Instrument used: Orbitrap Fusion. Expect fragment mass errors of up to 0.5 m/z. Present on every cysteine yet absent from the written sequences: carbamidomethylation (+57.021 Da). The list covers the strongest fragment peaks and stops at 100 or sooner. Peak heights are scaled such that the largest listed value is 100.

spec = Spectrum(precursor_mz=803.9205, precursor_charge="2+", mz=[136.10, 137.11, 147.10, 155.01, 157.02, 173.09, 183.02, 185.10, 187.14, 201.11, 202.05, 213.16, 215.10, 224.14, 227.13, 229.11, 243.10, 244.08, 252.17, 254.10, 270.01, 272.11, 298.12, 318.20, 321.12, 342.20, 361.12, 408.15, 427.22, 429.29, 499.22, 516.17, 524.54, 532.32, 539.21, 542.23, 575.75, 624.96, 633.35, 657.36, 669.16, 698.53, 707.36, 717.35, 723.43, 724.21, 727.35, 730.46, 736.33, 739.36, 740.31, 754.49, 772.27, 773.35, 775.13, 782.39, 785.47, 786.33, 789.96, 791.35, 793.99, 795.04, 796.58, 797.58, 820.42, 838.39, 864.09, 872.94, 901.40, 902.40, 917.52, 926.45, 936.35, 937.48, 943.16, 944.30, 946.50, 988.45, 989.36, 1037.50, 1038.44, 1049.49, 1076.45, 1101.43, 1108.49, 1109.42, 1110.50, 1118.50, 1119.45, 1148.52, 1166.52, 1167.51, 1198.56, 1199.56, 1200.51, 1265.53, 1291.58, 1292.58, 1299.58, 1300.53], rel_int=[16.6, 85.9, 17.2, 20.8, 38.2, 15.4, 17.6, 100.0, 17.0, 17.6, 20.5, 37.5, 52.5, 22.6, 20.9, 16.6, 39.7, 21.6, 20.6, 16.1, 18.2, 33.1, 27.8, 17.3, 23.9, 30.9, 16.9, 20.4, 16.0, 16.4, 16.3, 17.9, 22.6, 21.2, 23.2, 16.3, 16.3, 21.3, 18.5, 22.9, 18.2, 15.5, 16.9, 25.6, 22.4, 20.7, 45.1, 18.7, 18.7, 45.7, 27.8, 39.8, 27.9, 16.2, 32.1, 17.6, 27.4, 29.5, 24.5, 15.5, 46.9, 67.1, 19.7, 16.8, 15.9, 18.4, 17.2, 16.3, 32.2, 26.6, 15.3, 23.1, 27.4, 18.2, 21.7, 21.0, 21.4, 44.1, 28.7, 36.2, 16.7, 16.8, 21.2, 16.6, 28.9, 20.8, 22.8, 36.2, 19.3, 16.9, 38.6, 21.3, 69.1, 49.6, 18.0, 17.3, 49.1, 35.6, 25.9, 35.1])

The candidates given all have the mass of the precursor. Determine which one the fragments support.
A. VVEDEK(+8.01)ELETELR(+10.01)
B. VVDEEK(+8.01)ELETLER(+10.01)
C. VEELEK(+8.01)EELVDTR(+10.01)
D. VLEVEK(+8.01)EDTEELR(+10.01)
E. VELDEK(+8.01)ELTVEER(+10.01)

(D)
Matching b and y ions: 5 for A, 4 for B, 5 for C, 13 for D and 8 for E.

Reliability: near certain
Peak identities:
y1+ or a2+: 185.10
b2+: 213.16
y2+: 298.12
b3+: 342.20
y3+: 427.22
y4-NH3+: 539.21
a5+: 542.23
y10++: 633.35
y5+: 657.36
y12++: 754.49
y6+: 772.27
y6+ M+1: 773.35
p-H2O++: 795.04
y7+: 901.40
y8+: 1037.50
y8+ M+1: 1038.44
y9-H2O+: 1148.52
y9+: 1166.52
y9+ M+1: 1167.51
y10+: 1265.53
b11-H2O+: 1291.58
b11-H2O+ M+1: 1292.58